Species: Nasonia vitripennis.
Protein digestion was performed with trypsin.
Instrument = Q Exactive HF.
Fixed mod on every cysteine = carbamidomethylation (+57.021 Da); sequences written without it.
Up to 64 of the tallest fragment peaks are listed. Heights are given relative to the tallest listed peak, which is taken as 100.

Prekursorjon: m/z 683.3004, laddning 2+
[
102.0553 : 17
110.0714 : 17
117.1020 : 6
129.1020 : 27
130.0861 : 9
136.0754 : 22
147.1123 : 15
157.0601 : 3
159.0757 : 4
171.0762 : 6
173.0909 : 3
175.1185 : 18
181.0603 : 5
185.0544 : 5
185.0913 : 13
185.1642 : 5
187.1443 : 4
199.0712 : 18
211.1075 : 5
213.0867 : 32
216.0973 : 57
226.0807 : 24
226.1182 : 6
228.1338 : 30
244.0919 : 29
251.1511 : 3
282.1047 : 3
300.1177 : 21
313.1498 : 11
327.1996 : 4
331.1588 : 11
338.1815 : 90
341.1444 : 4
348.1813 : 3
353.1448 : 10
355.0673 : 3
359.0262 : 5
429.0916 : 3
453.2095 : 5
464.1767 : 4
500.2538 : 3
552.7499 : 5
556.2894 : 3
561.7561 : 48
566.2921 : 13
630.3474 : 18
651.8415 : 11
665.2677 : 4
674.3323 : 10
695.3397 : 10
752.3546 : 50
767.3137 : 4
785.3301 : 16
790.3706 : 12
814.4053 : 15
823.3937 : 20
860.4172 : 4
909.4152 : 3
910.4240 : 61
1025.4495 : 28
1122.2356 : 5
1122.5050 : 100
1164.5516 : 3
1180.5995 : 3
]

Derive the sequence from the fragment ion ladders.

Neutral precursor mass: 1364.586 Da, from m/z 683.3004 at charge 2+.

y series from the C-terminal end, starting value H2O + H+ (19.018):
y1 175.1185: +156.1007 = R
y2 338.1815: +163.0630 = Y
y3 453.2095: +115.0280 = D
y4 566.2921: +113.0826 = L/I
y5 695.3397: +129.0476 = E
y6 752.3546: +57.0149 = G
y7 823.3937: +71.0391 = A
y8 910.4240: +87.0303 = S
y9 1025.4495: +115.0255 = D
y10 1122.5050: +97.0555 = P
Last y ion to whole peptide (MH+): 243.09 = maybe D + Q, or E + N, or G + W; order not shown

b series, reading in from the N-terminus, initial value a proton (1.007):
b2 244.0919: +243.0846 = maybe D + Q, or E + N, or G + W; order not shown
b3 341.1444: +97.0525 = P

Sequence with mass gaps: {243.0846}PDSAGELDYR. I and L are not distinguished.

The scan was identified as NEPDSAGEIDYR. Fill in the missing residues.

Gap 243.0846 -> NE (243.086)
Whole peptide: calculated 1364.584 Da, measured 1364.586.

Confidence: very strong
Annotated peaks: immonium E = 102.0553, immonium Y = 136.0754, int(SA) = 159.0757, y1 = 175.1185, int(PD-CO) = 185.0913, int(PD) = 213.0867, a2 = 216.0973, b2-H2O = 226.0807, b2 = 244.0919, int(PDS) = 300.1177, a3 = 313.1498, y2 = 338.1815, b3 = 341.1444, y3 = 453.2095, y10-H2O²⁺ = 552.7499, y10²⁺ = 561.7561, y4 = 566.2921, y5 = 695.3397, y6 = 752.3546, y7 = 823.3937, y8 = 910.4240, y9 = 1025.4495, y10 = 1122.5050